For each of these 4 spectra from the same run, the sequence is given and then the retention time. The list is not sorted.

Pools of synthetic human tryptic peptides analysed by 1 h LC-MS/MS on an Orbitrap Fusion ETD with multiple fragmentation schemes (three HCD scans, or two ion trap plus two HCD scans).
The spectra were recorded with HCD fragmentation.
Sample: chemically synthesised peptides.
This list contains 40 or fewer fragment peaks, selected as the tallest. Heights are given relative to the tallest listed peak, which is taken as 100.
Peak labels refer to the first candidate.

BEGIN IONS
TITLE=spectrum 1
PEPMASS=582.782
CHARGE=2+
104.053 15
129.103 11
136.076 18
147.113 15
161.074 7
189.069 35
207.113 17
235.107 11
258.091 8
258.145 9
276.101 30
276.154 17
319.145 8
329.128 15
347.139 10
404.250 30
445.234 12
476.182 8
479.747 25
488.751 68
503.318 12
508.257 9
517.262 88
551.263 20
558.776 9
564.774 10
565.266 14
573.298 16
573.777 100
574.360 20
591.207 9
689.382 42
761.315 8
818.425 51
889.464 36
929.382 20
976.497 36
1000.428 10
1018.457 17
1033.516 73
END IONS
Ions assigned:
imm. M 104.053
y1-H2O 129.103
y1 147.113
a2 161.074
b2 189.069
b3-H2O 258.091
y2-H2O 258.145
b3 276.101
y2 276.154
a4 319.145
b4-H2O 329.128
b4 347.139
y3 404.250
y8²⁺ 445.234
b5 476.182
y9-H2O²⁺ 479.747
y9²⁺ 488.751
y4 503.318
y10-H2O²⁺ 508.257
y10²⁺ 517.262
parent-H2O²⁺ 573.777
y5 574.360
b6 591.207
y6 689.382
b8 761.315
y7 818.425
y8 889.464
y9 976.497
b10 1018.457
y10 1033.516
Ranked matches:
* MGSAEDAVKEK - almost certain, 99%
Retention time: 15.5 min

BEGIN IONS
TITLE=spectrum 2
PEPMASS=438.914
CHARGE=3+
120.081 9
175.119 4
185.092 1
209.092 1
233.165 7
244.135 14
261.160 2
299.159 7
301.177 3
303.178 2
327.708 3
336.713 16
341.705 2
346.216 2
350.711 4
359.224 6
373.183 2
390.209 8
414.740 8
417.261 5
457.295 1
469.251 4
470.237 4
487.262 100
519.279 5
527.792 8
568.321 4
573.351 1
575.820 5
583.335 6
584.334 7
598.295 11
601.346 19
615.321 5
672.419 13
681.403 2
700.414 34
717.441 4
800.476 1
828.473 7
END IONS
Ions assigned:
imm. F 120.081
y1 175.119
int PS 185.092
a2 233.165
y4²⁺ 244.135
b2 261.160
y5-H2O²⁺ 299.159
b5²⁺ 301.177
y2 303.178
b6-H2O²⁺ 341.705
b6²⁺ 350.711
y3-NH3 373.183
y3 390.209
b7²⁺ 414.740
b3 417.261
y4-H2O 469.251
y4-NH3 470.237
y4 487.262
y9-NH3²⁺ 519.279
y9²⁺ 527.792
a5 573.351
y10-NH3²⁺ 575.820
b5-H2O 583.335
y10²⁺ 584.334
y5-NH3 598.295
b5 601.346
y5 615.321
a6 672.419
b6 700.414
a7 800.476
b7 828.473
Ranked matches:
* FLRPSVQPSQR - almost certain, 99%
Retention time: 22.8 min

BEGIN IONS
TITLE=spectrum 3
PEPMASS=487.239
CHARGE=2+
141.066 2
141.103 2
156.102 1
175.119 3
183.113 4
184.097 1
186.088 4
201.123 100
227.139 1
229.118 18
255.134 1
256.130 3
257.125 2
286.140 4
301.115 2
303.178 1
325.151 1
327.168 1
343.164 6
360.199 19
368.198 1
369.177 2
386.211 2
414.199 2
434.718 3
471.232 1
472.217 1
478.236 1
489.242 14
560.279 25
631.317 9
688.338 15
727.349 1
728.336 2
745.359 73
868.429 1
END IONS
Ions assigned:
y1 175.119
int GGA 186.088
a2 201.123
b2 229.118
int GGAA 257.125
b3 286.140
y3 303.178
b4-H2O 325.151
b4 343.164
y4 360.199
b5 414.199
y5-H2O 471.232
y5-NH3 472.217
parent-H2O²⁺ 478.236
y5 489.242
y6 560.279
y7 631.317
y8 688.338
y9-H2O 727.349
y9-NH3 728.336
y9 745.359
Ranked matches:
* DLGGAAEGGAR - almost certain, 99%
Retention time: 17.2 min

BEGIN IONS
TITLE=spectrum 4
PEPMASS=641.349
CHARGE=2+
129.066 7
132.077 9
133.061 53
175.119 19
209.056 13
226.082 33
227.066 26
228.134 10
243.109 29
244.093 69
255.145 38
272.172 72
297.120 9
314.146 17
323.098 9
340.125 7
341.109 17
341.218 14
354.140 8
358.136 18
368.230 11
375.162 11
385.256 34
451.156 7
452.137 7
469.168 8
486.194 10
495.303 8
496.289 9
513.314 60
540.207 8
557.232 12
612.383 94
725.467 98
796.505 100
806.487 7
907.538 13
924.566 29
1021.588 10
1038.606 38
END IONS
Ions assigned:
y1 175.119
b2-H2O 226.082
b2-NH3 227.066
int VQ 228.134
int QN 243.109
b2 244.093
y2-NH3 255.145
y2 272.172
int NQA 314.146
b3-H2O 340.125
b3-NH3 341.109
int LVQ 341.218
b3 358.136
y3-NH3 368.230
y3 385.256
b4-NH3 469.168
b4 486.194
y4-H2O 495.303
y4-NH3 496.289
y4 513.314
b5-NH3 540.207
b5 557.232
y5 612.383
y6 725.467
y7 796.505
y8-NH3 907.538
y8 924.566
y9-NH3 1021.588
y9 1038.606
Ranked matches:
* DQNQALVQLPR - almost certain, 99%
Retention time: 35.1 min